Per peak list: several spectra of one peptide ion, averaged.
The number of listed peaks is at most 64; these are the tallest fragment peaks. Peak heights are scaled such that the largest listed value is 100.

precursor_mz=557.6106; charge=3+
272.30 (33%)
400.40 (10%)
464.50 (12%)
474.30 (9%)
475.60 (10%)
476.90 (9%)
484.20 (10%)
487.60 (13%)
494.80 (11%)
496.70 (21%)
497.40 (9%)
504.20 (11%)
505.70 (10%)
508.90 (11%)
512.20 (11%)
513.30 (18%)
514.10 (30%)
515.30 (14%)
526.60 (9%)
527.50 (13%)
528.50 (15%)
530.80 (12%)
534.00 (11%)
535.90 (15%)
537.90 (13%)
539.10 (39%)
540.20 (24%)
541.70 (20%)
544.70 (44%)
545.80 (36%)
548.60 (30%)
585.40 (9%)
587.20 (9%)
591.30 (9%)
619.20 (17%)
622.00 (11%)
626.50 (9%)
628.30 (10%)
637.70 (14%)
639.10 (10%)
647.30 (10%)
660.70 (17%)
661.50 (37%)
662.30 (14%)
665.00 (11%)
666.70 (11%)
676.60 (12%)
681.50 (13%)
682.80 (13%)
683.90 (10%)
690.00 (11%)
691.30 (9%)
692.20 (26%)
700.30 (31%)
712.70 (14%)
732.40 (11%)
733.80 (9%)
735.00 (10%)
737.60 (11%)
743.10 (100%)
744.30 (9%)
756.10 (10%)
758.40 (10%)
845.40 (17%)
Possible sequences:
1. SVTPVYESFFNQPR (0.99)
Modifications: none
Monoisotopic mass: 1669.8100 Da
Explained intensity: 24%
Species: Schizosaccharomyces pombe
Order not fixed by the main ion series: S1-V2, T3-Y6, E7-F9, P13-R14
Matched peaks: y2 = 272.30; y3 = 400.40; y4 = 514.10; b6 = 647.30; y5 = 661.50; b12²⁺ = 700.30; y12²⁺ = 743.10

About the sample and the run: The sample was obtained from Schizosaccharomyces pombe. Fragment ions were generated by CID. Expect fragment mass errors of up to 0.5 m/z.